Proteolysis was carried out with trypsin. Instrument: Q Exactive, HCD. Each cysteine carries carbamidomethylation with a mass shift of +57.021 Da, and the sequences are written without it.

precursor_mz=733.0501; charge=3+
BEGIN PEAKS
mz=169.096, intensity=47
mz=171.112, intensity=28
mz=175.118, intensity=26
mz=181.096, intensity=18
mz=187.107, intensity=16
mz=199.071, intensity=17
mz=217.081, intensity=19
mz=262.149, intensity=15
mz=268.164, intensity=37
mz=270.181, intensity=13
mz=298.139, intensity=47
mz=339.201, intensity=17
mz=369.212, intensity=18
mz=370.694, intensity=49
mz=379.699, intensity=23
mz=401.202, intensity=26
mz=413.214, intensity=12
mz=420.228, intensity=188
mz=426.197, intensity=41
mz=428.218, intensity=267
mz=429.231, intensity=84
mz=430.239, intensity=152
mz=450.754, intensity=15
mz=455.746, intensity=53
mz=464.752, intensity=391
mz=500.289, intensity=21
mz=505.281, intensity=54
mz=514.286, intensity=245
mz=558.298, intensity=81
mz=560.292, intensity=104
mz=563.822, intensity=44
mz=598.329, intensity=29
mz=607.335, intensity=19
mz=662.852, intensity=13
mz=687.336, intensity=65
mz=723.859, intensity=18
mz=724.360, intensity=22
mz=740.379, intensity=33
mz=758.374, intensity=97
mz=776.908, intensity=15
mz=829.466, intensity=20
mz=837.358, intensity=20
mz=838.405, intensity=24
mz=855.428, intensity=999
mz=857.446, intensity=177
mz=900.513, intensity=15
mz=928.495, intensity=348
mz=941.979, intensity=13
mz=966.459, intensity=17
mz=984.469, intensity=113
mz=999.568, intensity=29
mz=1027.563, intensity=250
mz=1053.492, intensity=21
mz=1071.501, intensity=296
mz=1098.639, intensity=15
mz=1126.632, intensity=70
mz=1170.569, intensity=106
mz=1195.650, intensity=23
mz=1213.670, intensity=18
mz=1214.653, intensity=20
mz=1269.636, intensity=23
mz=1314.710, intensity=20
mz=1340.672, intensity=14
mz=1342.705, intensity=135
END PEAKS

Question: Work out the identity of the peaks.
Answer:
175.118 → y1
262.149 → y2
430.239 → y4
558.298 → y5
687.336 → y6
758.374 → y7
855.428 → y8
428.218 → y8^2
984.469 → y9
1071.501 → y10
1170.569 → y11
1269.636 → y12
1340.672 → y13
560.292 → b4
379.699 → b6^2
429.231 → b7^2
928.495 → b8
464.752 → b8^2
1027.563 → b9
514.286 → b9^2
1126.632 → b10
563.822 → b10^2
1213.670 → b11
607.335 → b11^2
1342.705 → b12
413.214 → y4-NH3
838.405 → y8-NH3
966.459 → y9-H2O
1053.492 → y10-H2O
740.379 → b6-H2O
370.694 → b6-H2O^2
420.228 → b7-H2O^2
455.746 → b8-H2O^2
505.281 → b9-H2O^2
1195.650 → b11-H2O
598.329 → b11-H2O^2
662.852 → b12-H2O^2
999.568 → a9
1098.639 → a10
1314.710 → a12
169.096 → int PA
171.112 → int VA
187.107 → int VS
199.071 → int SE-H2O
217.081 → int SE
270.181 → int VAV
298.139 → int EPA
369.212 → int PTVA
426.197 → int PAEQ

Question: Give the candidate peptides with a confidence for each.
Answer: RQFQPTVAVVSEPAEQPASR
Confidence in the match: 0.99

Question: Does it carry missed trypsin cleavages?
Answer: 1, after R1.

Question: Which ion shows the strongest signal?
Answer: m/z 855.428, ion y8, the last 8 residues (PAEQPASR), charge 1+.